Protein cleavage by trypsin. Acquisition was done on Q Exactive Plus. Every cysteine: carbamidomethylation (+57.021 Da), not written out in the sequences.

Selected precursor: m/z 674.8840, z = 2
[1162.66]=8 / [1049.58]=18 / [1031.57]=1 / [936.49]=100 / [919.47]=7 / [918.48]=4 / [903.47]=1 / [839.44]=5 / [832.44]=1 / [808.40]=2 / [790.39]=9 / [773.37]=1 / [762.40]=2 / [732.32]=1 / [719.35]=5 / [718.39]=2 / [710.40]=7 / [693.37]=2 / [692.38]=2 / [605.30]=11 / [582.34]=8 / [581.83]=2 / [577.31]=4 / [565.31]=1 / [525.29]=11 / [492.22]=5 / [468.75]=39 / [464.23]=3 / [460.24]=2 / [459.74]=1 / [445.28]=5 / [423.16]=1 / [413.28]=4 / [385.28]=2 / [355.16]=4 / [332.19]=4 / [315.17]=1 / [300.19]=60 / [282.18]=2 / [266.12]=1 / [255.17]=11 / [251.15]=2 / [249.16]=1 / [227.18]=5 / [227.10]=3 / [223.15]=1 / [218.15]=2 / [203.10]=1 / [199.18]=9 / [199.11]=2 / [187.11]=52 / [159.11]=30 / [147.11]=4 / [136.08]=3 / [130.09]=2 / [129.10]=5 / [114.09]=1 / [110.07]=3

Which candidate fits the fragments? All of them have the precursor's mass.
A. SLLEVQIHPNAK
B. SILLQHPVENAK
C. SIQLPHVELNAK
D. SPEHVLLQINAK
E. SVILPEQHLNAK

Candidate E. b and y ion matches: 3 for A, 3 for B, 4 for C, 4 for D and 16 for E.

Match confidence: 99%
Fragment assignments: 110.07 -> Imm-H; 129.10 -> y1-H2O+; 130.09 -> y1-NH3+; 147.11 -> y1+; 159.11 -> a2+; 187.11 -> b2+; 199.11 -> internal PE-CO; 199.18 -> internal IL-CO; 218.15 -> y2+; 223.15 -> internal HL-CO; 227.10 -> internal PE; 227.18 -> internal IL; 251.15 -> internal HL; 266.12 -> internal QH; 282.18 -> b3-H2O+; 300.19 -> b3+; 315.17 -> y3-NH3+; 332.19 -> y3+; 355.16 -> internal PEQ; 385.28 -> a4+; 413.28 -> b4+; 445.28 -> y4+; 459.74 -> y8-H2O++; 460.24 -> y8-NH3++; 468.75 -> y8++; 492.22 -> internal PEQH; 525.29 -> y9++; 565.31 -> y5-NH3+; 581.83 -> y10++; 582.34 -> y5+; 605.30 -> internal PEQHL; 693.37 -> y6-NH3+; 710.40 -> y6+; 719.35 -> internal PEQHLN; 839.44 -> y7+; 918.48 -> y8-H2O+; 919.47 -> y8-NH3+; 936.49 -> y8+; 1031.57 -> y9-H2O+; 1049.58 -> y9+; 1162.66 -> y10+